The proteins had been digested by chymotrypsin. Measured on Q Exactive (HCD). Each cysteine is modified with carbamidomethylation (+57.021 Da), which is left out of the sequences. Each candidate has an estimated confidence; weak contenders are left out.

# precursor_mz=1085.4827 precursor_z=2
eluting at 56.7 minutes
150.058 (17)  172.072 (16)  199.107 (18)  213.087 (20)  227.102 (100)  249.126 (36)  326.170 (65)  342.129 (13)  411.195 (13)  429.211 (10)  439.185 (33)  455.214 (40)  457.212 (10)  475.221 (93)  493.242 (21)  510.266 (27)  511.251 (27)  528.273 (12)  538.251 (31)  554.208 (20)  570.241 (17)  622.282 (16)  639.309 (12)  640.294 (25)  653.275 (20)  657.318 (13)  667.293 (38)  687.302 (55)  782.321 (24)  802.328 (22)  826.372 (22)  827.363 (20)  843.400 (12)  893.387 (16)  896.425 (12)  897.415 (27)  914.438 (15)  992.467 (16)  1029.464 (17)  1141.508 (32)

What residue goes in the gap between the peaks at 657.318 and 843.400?
Spacing 186.082 -> tryptophan (W), residue mass 186.079.

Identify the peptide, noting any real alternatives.
GNVGTVEWADPIEDPDPEVM, 0.99

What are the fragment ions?
y1 150.058
y2 249.126
y4 475.221
y6 687.302
y7 802.328
y10 1141.508
b2 172.072
b5 429.211
b6 528.273
b7 657.318
b8 843.400
b9 914.438
b10 1029.464
y4-H2O 457.212
b5-H2O 411.195
b6-H2O 510.266
b6-NH3 511.251
b7-H2O 639.309
b7-NH3 640.294
b8-NH3 826.372
b9-H2O 896.425
b9-NH3 897.415
PE-CO internal 199.107
DP internal 213.087
PE internal 227.102
DPI internal 326.170
EDP internal 342.129
PDPE internal 439.185
DPIE internal 455.214
PDPEV internal 538.251
PIEDPD internal 667.293